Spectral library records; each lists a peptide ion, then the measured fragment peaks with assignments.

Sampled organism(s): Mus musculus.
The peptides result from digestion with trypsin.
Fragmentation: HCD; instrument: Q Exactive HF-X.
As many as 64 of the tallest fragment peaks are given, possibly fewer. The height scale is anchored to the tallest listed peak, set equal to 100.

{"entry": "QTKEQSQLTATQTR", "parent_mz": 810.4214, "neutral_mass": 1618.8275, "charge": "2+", "peaks": {"129.1024": 47.1, "137.1160": 4.0, "145.0504": 4.2, "175.1190": [31.1, "y1+"], "184.1077": 5.1, "185.0913": 5.0, "212.1030": [12.9, "b2-H2O+"], "215.5825": 5.5, "215.6007": 5.6, "230.1133": [9.0, "b2+"], "230.1506": [3.5, "internal TK"], "276.1643": [5.9, "y2+"], "300.2945": 10.0, "311.2533": 3.3, "340.1987": [9.8, "b3-H2O+"], "341.1848": [6.2, "b3-NH3+"], "404.2251": [6.6, "y3+"], "407.8118": 6.0, "452.2151": 11.6, "469.2425": [7.8, "b4-H2O+"], "470.2263": [11.7, "b4-NH3+"], "487.2493": [9.6, "b4+"], "505.2702": [15.5, "y4+"], "550.2986": 3.4, "576.3069": [19.1, "y5+"], "597.3166": 4.4, "598.2857": [6.7, "b5-NH3+"], "617.3584": 4.1, "656.3263": 5.7, "677.3559": [28.9, "y6+"], "695.8705": [16.7, "y12++"], "746.3918": [7.2, "y13++"], "769.8265": 11.8, "790.4401": [20.2, "y7+"], "792.8982": 14.5, "793.4087": 21.6, "801.4149": [79.1, "precursor-H2O++"], "801.9140": [100.0, "precursor-NH3++"], "918.4966": [17.0, "y8+"], "1005.5352": [39.7, "y9+"], "1006.5261": 15.6, "1116.5758": [4.6, "y10-NH3+"], "1133.5974": [34.2, "y10+"], "1134.5837": 10.8, "1262.6304": [29.3, "y11+"], "1359.0114": 3.9, "1361.5774": 4.7, "1390.7083": [7.3, "y12+"]}}
Reliability: 0.99

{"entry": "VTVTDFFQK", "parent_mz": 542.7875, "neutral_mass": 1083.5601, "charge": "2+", "peaks": {"84.0450": [8.8, "immonium Q-NH3"], "84.0813": [11.7, "immonium K-NH3"], "86.0970": 100.0, "87.0558": 3.0, "88.0400": [1.9, "immonium D"], "120.0810": [24.9, "immonium F"], "129.1023": [25.3, "y1-H2O+"], "136.0757": 86.4, "147.1127": [19.1, "y1+"], "173.1285": [41.5, "a2+"], "183.1127": [14.3, "b2-H2O+"], "200.1393": 10.8, "201.1233": [25.7, "b2+"], "249.1597": 60.2, "260.1969": 7.5, "275.1712": [6.4, "y2+"], "277.1543": 11.9, "300.3190": 4.6, "303.2042": 3.1, "346.1757": 4.1, "364.1474": [2.4, "internal TDF"], "364.1912": 6.7, "373.2821": 5.5, "416.2869": 1.9, "419.1920": 7.5, "422.2412": [6.0, "y3+"], "437.2045": 4.0, "477.2680": 2.0, "493.3131": 1.5, "517.3331": 2.8, "532.2755": 5.0, "536.3434": 3.4, "550.2900": 3.8, "569.3097": [6.9, "y4+"], "586.3345": 4.3, "612.3803": 4.0, "616.3446": 2.5, "623.3755": 8.9, "645.3625": 1.9, "680.3977": 1.8, "684.3383": [4.4, "y5+"], "707.4012": 1.4, "722.4412": 5.0, "745.3906": 2.9, "751.4390": 1.6, "785.3806": [13.8, "y6+"], "808.5057": 4.4, "809.4775": 35.1, "858.4644": 4.9, "884.4459": [11.6, "y7+"], "954.5403": 2.0, "972.5403": 7.6, "985.4953": [5.7, "y8+"], "986.5197": 2.7}}
Reliability: 0.99

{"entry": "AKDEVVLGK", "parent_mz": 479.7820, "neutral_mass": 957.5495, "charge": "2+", "peaks": {"70.0659": 3.9, "72.0815": [4.2, "immonium V"], "84.0450": [1.6, "immonium E-H2O"], "84.0814": [16.2, "immonium K-NH3"], "86.0970": [14.7, "immonium L/I"], "129.1025": [100.0, "y1-H2O+"], "130.0867": [6.0, "y1-NH3+"], "147.1129": [10.7, "y1+"], "175.1192": 5.3, "186.1240": [4.5, "y2-H2O+"], "200.1394": [10.3, "b2+"], "204.1345": [21.4, "y2+"], "215.1115": 3.0, "245.0769": [3.0, "internal DE"], "272.1240": 1.7, "274.1869": 3.3, "315.1672": [3.4, "b3+"], "317.2185": [16.1, "y3+"], "344.1450": [10.2, "internal DEV"], "372.2197": 1.9, "416.2863": [6.2, "y4+"], "443.2144": [7.4, "internal DEVV"], "444.2661": [10.6, "y8++"], "515.2816": [1.0, "a5+"], "515.3568": [3.0, "y5+"], "543.2750": [1.9, "b5+"], "556.2976": 1.5, "571.3085": 1.0, "642.3450": [2.2, "b6+"], "644.3973": [3.7, "y6+"], "684.3821": 1.5, "685.3914": 3.0, "759.4249": [23.4, "y7+"], "844.4534": 1.9, "887.5205": [1.2, "y8+"]}}
Reliability: 0.99